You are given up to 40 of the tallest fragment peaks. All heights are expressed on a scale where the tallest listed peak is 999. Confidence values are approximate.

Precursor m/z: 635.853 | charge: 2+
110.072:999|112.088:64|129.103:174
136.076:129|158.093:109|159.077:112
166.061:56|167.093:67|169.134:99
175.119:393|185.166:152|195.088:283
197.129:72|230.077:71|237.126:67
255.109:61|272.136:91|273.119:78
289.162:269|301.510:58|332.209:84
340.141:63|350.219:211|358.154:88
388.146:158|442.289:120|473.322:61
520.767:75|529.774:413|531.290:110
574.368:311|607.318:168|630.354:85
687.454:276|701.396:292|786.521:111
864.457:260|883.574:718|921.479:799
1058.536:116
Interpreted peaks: 175.119 y1+ +R, 289.162 y2+ +N, 531.290 y4+ +IE, 630.354 y5+ +V, 701.396 y6+ +A, 864.457 y7+ +Y, 921.479 y8+ +G, 1058.536 y9+ +H, 529.774 y9++, 350.219 b3+ +IVH, 158.093 y1-NH3+, 272.136 y2-NH3+, 520.767 y9-H2O++, 332.209 b3-H2O+, 185.166 a2+, 167.093 internal HG-CO, 195.088 internal HG, 358.154 internal HGY, 110.072 immonium H, 112.088 immonium R-NH3, 136.076 immonium Y
Peptide: IVHGYAVIENR, 99%
Modifications: none
Bond coverage: 8 of 10
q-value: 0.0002
Protein match: Thioesterase family protein (OGH68_27430, A0ABY6ICU6)
Residues: 290-300
Organism: Streptomyces peucetius
Order taken from the database: I1-V2, I8-E9

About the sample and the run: Biological source: Streptomyces peucetius subsp. caesius. Protease: trypsin. Instrument: Q Exactive HF, HCD.